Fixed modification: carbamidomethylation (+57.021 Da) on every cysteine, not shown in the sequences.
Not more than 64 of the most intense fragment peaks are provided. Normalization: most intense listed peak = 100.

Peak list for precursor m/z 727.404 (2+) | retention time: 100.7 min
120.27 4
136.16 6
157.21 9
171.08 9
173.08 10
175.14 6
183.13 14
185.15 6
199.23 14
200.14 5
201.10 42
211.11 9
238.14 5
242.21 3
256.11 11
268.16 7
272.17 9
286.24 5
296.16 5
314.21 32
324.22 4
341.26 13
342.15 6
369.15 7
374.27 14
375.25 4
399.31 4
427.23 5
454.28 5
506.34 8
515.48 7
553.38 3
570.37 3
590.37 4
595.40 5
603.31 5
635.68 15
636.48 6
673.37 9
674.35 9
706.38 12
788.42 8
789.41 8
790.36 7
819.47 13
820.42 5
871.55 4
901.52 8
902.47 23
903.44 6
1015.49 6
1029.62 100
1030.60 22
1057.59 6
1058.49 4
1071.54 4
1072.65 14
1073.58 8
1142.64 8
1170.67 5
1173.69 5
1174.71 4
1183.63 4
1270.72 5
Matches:
#1 ALPTGILDALDAAGR - 90%
Mods: none
Monoisotopic mass: 1452.7936 Da
Share of listed intensity explained: 14%
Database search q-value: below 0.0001
Protein: Glycine dehydrogenase (decarboxylating) (gcvP, A0QYF7)
Protein positions: 43-57
Observed mass: 1452.793 Da
Order not shown by the fragments: A1-L2, P3-T4, G5-I6, A9-D11, A12-G14
Annotation: 157.21 a2+ or y1-H2O+, 175.14 y1+, 185.15 b2+, 286.24 y3-NH3+, 374.27 y4+, 375.25 y4+ 13C, 553.38 b6+, 635.68 y13++, 673.37 y7+, 788.42 y8+, 901.52 y9+, 1071.54 y11+

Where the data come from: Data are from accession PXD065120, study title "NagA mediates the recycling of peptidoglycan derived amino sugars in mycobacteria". The biological source of the sample is Mycolicibacterium smegmatis. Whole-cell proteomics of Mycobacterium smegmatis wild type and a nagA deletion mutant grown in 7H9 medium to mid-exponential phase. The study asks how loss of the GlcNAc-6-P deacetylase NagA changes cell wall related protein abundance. Conditions of this sample: material: whole cells; medium: Middlebrook 7H9; time: mid-exponential phase (OD600 0.8); genotype: wild type. The peptides come from proteins digested with trypsin. Data acquired on Orbitrap Fusion. The fragment scans are low resolution (about ±0.5 m/z).